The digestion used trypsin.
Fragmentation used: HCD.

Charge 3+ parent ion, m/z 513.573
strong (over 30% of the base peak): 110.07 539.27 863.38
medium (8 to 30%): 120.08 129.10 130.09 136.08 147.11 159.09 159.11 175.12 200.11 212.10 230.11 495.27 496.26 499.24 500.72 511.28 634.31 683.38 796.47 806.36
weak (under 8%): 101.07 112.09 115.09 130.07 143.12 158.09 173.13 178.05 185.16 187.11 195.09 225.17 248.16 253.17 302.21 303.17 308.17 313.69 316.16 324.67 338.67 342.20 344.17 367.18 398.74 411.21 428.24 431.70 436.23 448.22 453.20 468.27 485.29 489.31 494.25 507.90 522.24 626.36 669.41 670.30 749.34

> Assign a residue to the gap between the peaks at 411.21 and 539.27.
Difference 128.06, in line with glutamine (Q) (residue mass 128.06).

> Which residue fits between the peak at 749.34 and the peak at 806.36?
The distance between the peaks is 57.02, which fits the residue mass of glycine (G), 57.02.

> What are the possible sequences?
(+43.01)-RPGGQHGGDWSWR
Assignment confidence: 0.99

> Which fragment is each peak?
175.12 is y1+, 634.31 is y4+, 749.34 is y5+, 806.36 is y6+, 863.38 is y7+, 500.72 is y8++, 670.30 is y12++, 200.11 is b1+, 411.21 is b4+, 539.27 is b5+, 338.67 is b6++, 367.18 is b7++, 453.20 is b9++, 158.09 is y1-NH3+, 344.17 is y2-NH3+, 522.24 is b5-NH3+, 511.28 is a5+, 507.90 is prec-NH3+++, 195.09 is int(HG), 212.10 is int(PGG), 101.07 is imm. Q, 110.07 is imm. H, 112.09 is imm. R-NH3, 159.09 is imm. W

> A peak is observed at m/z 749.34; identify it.
m/z 749.34 is assigned as y5+, that is, the last 5 residues (DWSWR), charge 1+.

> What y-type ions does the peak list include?
y1, y4, y5, y6, y7, y8 and y12.

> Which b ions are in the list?
b1, b4, b5, b6, b7 and b9.

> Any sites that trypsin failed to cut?
None present.